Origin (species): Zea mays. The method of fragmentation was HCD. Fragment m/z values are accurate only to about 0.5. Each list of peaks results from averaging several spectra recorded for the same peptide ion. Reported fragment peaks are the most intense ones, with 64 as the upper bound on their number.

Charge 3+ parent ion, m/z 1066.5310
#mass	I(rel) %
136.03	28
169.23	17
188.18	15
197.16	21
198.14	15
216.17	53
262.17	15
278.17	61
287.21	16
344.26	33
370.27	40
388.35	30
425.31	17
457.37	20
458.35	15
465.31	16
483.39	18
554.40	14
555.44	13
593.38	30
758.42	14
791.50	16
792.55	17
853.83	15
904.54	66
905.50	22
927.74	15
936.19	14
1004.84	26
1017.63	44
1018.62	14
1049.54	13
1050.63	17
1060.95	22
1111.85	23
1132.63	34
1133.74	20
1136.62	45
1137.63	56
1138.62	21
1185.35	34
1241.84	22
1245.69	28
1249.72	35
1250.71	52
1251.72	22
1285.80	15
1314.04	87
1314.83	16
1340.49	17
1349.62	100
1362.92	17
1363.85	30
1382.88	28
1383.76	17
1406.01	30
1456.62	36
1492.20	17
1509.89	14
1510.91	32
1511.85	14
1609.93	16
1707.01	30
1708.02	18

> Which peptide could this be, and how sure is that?
- NTATLAGSLFTLHC(cam)SQIHIDLPTLSDEDK	99%

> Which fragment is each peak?
1349.62 (y24²⁺), 1314.04 (y23²⁺), 904.54 (y8), 216.17 (b2), 1017.63 (y9), 370.27 (b4-H2O), 1456.62 (y26²⁺), 1185.35 (y20²⁺), 1132.63 (y10), 593.38 (y5), 1406.01 (y25²⁺), 388.35 (b4), 1245.69 (y11), 1382.88 (y12), 1004.84 (y17²⁺), 1111.85 (y19²⁺), 905.50 (y8 iso1), 1241.84 (y21²⁺), 1133.74 (y10 iso1), 483.39 (b5-H2O), 1340.49 (y24-H2O²⁺), 1492.20 (y27²⁺), 1383.76 (y12 iso1), 287.21 (b3), 188.18 (a2), 262.17 (y2), 936.19 (y16²⁺), 1018.62 (y9 iso1), 554.40 (b6-H2O)